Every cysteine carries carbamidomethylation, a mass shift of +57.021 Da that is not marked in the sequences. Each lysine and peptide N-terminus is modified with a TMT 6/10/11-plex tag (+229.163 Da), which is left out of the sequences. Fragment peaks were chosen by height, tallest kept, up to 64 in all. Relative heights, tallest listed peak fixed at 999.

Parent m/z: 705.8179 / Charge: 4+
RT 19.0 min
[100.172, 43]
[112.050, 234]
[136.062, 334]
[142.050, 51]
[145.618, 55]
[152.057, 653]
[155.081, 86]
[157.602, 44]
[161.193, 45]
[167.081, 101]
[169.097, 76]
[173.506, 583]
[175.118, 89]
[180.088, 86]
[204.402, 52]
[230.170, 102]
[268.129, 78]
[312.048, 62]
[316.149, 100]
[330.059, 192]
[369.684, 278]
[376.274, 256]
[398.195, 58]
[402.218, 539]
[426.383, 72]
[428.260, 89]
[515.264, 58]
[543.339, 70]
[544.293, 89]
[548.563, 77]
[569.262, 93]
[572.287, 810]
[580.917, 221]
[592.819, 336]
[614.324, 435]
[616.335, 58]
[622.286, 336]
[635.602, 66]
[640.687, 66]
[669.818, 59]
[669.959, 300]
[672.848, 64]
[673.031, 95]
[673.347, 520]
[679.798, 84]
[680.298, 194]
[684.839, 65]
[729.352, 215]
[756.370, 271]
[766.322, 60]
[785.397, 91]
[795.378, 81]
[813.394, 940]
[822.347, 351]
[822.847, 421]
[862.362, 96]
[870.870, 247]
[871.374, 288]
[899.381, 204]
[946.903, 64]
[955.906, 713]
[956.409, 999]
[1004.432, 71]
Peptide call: GDP[+15.9949]GPSGPP[+15.9949]GPP[+15.9949]GDDGERGDDGEVGPR (0.75); or none of these (0.25)
Precursor neutral mass: 2819.242 Da
Peak annotations: 155.081 -> internal GP | 175.118 -> y1 | 230.170 -> cleaved tag | 268.129 -> internal P[+15.9949]GP | 402.218 -> b2 | 428.260 -> y4 | 515.264 -> b3 | 544.293 -> a4 | 548.563 -> y16(3+) | 572.287 -> b4 | 580.917 -> y17(3+) | 614.324 -> y6 | 622.286 -> y12(2+) | 669.959 -> y20(3+) | 679.798 -> y13(2+) | 729.352 -> y7 | 756.370 -> b6 | 785.397 -> a7 | 795.378 -> b7-H2O | 813.394 -> b7 | 822.347 -> y16(2+) | 822.847 -> y16(2+) 13C | 862.362 -> y17-NH3(2+) | 870.870 -> y17(2+) | 871.374 -> y17(2+) 13C | 899.381 -> y18(2+) | 946.903 -> y19-H2O(2+) | 955.906 -> y19(2+) | 956.409 -> y19(2+) 13C | 1004.432 -> y20(2+)

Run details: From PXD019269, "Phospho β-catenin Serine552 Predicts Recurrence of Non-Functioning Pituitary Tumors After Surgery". The sample material stems from Homo sapiens. Recorded for this sample: material: pituitary tumour tissue; clinical group: non-functioning pituitary tumour; extract: TiO2 phosphopeptide enrichment; tmt channels: non-invasive/non-recurrent (126), invasive (127, 129), recurrent (130); fraction: bRPLC fraction 10. Proteins were cut into peptides with trypsin. Acquisition: HCD on LTQ Orbitrap.